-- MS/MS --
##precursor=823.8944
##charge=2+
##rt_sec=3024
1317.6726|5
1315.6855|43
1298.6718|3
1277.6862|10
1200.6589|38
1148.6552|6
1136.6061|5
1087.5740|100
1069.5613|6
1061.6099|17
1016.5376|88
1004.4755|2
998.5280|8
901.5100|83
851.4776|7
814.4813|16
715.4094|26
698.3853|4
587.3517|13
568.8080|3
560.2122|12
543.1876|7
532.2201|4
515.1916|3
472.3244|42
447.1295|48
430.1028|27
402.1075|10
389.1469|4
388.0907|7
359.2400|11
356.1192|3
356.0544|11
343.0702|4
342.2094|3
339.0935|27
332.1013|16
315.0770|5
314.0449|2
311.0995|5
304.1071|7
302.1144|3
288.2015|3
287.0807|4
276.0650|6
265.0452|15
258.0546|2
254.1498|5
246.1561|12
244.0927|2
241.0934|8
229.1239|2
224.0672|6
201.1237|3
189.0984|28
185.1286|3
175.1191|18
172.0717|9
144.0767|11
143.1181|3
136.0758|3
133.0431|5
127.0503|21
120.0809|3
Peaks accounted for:
  175.1191 y1
  246.1561 y2
  359.2400 y3
  472.3244 y4
  587.3517 y5
  715.4094 y6
  814.4813 y7
  901.5100 y8
  1016.5376 y9
  1087.5740 y10
  1200.6589 y11
  1315.6855 y12
  172.0717 b1
  332.1013 b2
  447.1295 b3
  560.2122 b4
  698.3853 y6-NH3
  998.5280 y9-H2O
  1069.5613 y10-H2O
  315.0770 b2-NH3
  430.1028 b3-NH3
  543.1876 b4-NH3
  144.0767 a1
  304.1071 a2
  532.2201 a4
  185.1286 internal LA
  244.0927 internal QD
  276.0650 internal C[Carbamidomethyl]D
  389.1469 internal C[Carbamidomethyl]DL
  133.0431 immonium C(cam)
Top candidate: [Carbamidomethyl]-NC[Carbamidomethyl]DLADSVQDLLAR [85%]
PTMs: carbamidomethylation on the N-terminus and carbamidomethylation on C2
Elemental formula: C66H111N21O26S
Cleavages seen: 13 of 13
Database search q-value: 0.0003
Protein match: Tenascin-N (Tnn, Q80Z71)
Location: 98-111
Organism: Mus musculus
Measured neutral mass: 1645.774 Da
Order taken from the database: none

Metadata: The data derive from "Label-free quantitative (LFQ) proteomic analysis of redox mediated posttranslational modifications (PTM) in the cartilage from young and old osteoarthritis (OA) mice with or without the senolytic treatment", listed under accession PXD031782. The sample derives from Mus musculus. The study asks whether intra-articular senolytic treatment (UBX0101, a p53/MDM2 interaction inhibitor) changes oxidative post-translational modifications (advanced glycation and lipoxidation end products) and protein abundance in knee joint cartilage of young and aged mice with surgically induced osteoarthritis. Young (10 week) and aged (19 month) male mice received anterior cruciate ligament transection and then vehicle or UBX0101 injections, and cartilage proteins were analysed by label-free proteomics. Sample details: strain: C57BL/6; material: knee joint cartilage; health: osteoarthritis (anterior cruciate ligament transection). Digestion protease: trypsin. Acquisition instrument: Q Exactive HF.